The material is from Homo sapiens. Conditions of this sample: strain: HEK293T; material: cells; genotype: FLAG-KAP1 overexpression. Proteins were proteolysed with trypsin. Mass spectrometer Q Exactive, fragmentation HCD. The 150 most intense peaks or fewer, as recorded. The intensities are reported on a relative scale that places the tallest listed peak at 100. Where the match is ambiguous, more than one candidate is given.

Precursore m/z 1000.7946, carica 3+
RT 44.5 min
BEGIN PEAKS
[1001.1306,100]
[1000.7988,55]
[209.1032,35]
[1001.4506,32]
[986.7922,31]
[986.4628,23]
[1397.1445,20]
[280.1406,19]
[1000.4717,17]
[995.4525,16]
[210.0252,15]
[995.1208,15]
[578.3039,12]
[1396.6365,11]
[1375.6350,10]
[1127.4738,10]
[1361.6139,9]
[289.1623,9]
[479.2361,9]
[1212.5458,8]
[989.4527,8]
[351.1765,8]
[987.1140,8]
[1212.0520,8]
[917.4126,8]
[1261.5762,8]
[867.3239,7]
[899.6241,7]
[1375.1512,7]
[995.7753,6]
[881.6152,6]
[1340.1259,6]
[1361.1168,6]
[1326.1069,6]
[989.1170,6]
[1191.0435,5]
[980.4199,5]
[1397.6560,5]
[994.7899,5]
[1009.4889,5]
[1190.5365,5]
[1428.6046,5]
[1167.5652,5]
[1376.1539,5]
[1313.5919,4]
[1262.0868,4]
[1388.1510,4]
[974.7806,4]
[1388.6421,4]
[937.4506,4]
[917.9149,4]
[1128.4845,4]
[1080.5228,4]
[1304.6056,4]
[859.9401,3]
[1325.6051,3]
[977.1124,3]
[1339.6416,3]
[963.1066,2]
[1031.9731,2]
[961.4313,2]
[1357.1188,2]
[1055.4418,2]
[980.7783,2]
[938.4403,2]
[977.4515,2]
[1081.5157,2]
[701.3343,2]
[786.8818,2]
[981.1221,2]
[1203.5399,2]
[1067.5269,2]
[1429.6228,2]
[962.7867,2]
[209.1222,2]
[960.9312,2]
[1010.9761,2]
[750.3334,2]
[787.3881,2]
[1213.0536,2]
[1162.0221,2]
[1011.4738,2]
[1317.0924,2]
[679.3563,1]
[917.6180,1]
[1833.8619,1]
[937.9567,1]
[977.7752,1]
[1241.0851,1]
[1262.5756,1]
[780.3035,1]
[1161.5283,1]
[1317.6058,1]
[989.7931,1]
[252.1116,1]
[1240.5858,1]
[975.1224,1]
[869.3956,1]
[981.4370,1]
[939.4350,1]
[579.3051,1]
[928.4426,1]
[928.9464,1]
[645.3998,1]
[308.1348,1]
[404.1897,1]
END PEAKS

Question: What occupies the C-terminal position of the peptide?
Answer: Arginine, symbol R.

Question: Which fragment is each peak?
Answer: 209.1032 = b2, 280.1406 = b3, 289.1623 = y2, 351.1765 = b4, 404.1897 = y3, 479.2361 = b5, 578.3039 = b6, 579.3051 = b6 13C, 679.3563 = b7, 701.3343 = b14++, 780.3035 = y6, 786.8818 = b15++, 787.3881 = b15++ 13C, 867.3239 = y7, 917.4126 = y15++, 917.9149 = y15++ 13C, 928.4426 = b18-H2O++, 928.9464 = b18-H2O++ 13C, 937.4506 = b18++, 937.9567 = b18++ 13C, 938.4403 = b9, 960.9312 = y16++, 961.4313 = y16++ 13C, 977.1124 = y26+++, 977.4515 = y26+++ 13C, 980.4199 = y8, 994.7899 = prec-H2O+++, 995.1208 = prec-NH3+++, 995.4525 = prec-NH3+++ 13C, 1000.7988 = prec+++, 1001.1306 = prec+++ 13C, 1009.4889 = b10, 1010.9761 = b19++, 1011.4738 = b19++ 13C, 1031.9731 = y18++, 1067.5269 = b20++, 1080.5228 = b11, 1127.4738 = y9, 1128.4845 = y9 13C, 1161.5283 = y20++, 1162.0221 = y20++ 13C, 1167.5652 = b12, 1203.5399 = y21-NH3++, 1212.0520 = y21++, 1212.5458 = y21++ 13C, 1213.0536 = y21++ 13C2, 1261.5762 = y22++, 1262.0868 = y22++ 13C, 1313.5919 = y11, 1317.0924 = y23-NH3++, 1325.6051 = y23++, 1326.1069 = y23++ 13C, 1361.1168 = y24++, 1361.6139 = y24++ 13C, 1396.6365 = y25++, 1397.1445 = y25++ 13C, 1397.6560 = y25++ 13C2, 1428.6046 = y12

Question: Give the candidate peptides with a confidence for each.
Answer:
#1 AHAAQVTC(cam)VAASPHK(carb)DSVFLSC(cam)SEDNR | 0.90